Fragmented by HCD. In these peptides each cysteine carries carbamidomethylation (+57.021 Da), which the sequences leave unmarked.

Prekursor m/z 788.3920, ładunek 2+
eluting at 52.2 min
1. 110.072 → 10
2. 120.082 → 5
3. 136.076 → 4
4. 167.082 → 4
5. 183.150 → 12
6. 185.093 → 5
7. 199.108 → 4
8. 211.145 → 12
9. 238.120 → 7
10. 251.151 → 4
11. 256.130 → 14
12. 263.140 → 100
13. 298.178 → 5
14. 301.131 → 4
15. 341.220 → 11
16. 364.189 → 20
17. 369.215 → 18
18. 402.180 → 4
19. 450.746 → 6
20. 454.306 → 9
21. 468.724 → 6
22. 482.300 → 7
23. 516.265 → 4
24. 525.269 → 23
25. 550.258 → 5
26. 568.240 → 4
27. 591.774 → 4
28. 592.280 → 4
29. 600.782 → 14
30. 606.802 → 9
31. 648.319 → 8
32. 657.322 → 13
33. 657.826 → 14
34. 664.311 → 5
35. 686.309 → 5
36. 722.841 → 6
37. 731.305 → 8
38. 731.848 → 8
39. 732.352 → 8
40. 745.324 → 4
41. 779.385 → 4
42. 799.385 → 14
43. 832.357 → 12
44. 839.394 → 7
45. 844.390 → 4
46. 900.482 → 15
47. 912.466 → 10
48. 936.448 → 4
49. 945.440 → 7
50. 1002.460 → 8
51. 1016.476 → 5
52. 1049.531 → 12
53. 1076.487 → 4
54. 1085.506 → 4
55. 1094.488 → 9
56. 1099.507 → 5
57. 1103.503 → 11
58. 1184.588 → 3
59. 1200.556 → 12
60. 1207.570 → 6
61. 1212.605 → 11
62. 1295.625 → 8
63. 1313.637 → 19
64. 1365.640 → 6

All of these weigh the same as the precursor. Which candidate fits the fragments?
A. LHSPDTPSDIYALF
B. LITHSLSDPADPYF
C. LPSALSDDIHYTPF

Answer: C
b and y ions matched: 3 for A, 1 for B and 19 for C.

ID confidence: 0.99
Fragment assignments:
263.140: y2
364.189: y3
664.311: y5
1094.488: y9
1207.570: y10
1365.640: y12
731.848: y13++
211.145: b2
298.178: b3
369.215: b4
482.300: b5
799.385: b8
912.466: b9
1049.531: b10
525.269: b10++
1212.605: b11
606.802: b11++
1313.637: b12
657.322: b12++
722.841: y13-H2O++
516.265: b10-H2O++
1295.625: b12-H2O
648.319: b12-H2O++
183.150: a2
341.220: a4
454.306: a5
779.385: precursor-H2O++
167.082: int. PS-H2O
185.093: int. PS
199.108: int. TP
238.120: int. PSA-H2O
251.151: int. IH
256.130: int. PSA
301.131: int. HY
402.180: int. HYT
110.072: imm H
120.082: imm F
136.076: imm Y
657.826: b12++ isotope
732.352: y13++ isotope